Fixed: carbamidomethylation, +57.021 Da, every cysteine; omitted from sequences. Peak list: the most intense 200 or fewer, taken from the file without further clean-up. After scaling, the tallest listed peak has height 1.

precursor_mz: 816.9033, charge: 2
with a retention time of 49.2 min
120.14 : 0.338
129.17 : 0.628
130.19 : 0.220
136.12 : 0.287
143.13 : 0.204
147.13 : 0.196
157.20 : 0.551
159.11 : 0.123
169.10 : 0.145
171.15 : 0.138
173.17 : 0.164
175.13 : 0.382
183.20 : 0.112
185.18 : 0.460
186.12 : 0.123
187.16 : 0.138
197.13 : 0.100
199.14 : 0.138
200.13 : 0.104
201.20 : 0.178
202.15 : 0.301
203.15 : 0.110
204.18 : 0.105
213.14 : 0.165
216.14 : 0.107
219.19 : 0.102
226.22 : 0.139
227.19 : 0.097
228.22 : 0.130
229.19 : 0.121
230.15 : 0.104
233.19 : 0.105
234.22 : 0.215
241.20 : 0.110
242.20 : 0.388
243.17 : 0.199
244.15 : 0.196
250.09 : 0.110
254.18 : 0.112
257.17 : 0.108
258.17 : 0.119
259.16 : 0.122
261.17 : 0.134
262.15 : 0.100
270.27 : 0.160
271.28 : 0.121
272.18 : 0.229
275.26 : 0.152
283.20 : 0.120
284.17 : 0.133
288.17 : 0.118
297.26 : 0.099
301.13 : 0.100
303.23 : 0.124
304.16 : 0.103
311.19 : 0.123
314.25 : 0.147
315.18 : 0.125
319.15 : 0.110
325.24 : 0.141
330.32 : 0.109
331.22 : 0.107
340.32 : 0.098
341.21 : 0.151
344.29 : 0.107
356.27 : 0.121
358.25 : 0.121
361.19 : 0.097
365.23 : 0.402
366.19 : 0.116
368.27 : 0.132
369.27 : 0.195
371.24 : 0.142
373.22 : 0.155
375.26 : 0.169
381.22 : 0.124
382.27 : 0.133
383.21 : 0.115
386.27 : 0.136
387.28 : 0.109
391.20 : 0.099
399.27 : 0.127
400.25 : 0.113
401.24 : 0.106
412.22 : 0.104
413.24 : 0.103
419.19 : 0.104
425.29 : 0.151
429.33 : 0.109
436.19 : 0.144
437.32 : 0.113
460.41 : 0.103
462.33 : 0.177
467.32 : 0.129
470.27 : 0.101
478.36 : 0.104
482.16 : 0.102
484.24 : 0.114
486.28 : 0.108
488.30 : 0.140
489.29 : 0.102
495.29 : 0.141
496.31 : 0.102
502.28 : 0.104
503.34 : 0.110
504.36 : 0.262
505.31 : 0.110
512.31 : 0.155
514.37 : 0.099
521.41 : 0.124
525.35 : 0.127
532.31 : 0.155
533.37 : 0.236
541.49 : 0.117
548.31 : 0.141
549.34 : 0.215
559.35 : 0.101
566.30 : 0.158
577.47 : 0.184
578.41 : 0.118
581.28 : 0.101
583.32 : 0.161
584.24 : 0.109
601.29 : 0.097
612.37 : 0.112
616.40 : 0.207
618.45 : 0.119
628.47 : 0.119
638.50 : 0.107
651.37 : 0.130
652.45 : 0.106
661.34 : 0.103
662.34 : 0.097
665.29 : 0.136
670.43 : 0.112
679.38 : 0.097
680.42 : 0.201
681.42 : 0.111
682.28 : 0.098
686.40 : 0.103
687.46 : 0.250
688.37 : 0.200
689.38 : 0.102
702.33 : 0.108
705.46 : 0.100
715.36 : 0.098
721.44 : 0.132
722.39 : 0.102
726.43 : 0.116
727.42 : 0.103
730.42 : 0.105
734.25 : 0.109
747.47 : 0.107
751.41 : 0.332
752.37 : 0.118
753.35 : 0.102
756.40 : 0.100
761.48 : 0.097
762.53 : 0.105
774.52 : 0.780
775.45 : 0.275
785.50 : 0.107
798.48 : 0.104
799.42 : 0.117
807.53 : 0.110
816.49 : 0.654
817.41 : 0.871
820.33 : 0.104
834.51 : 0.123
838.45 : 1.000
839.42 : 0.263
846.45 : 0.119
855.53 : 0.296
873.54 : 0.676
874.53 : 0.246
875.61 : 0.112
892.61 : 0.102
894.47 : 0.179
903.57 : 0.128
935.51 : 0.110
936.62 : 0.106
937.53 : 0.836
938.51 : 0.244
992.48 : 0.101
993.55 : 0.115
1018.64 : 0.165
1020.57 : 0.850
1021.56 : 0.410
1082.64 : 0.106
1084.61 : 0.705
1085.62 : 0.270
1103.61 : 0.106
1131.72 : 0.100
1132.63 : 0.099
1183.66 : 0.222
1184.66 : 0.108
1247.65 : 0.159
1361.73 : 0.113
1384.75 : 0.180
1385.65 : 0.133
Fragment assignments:
  175.13 y1
  288.17 y2
  375.26 y3
  462.33 y4
  533.37 y5
  680.42 y6
  751.41 y7
  838.45 y8
  937.53 y9
  1084.61 y10
  1247.65 y11
  1361.73 y12
  185.18 b2
  272.18 b3
  386.27 b4
  549.34 b5
  270.27 y2-18
  254.18 b3-18
  368.27 b4-18
  532.31 b5-17
  679.38 b6-17
  935.51 b9-18
  157.20 a2
  358.25 a4 or y3-17
  120.14 F immonium
  136.12 Y immonium
  681.42 y6 M+1
  752.37 y7 M+1
  839.42 y8 M+1
  938.51 y9 M+1
  1085.62 y10 M+1
Leading candidate: AISNYFVSAM(ox)ASSIR
Conf.: 0.99
Could also be: none found
Bonds covered: 13 of 14; Source protein: Macro domain-containing protein (A0A913XVY8); Location: 330-344; Taxon: Exaiptasia diaphana; Stretches of unproven order: A1-I2

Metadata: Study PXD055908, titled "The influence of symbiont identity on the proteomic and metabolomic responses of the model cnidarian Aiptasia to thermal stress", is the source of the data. The sample was obtained from Exaiptasia diaphana. Host fraction separated from symbionts by centrifugation, freeze-dried; proteins from metabolite-extraction pellet by filter-aided prep (SDC, reduction, alkylation, trypsin), C18 desalting; nanoLC C18 gradient, Orbitrap Fusion Lumos DDA top-20 HCD, ion-trap MS2. Recorded for this sample: material: host tissue fraction (symbionts removed). Enzymatic digestion was performed using trypsin. Which instrument and fragmentation? Orbitrap Fusion Lumos and HCD. Fragment m/z values are accurate only to about 0.5.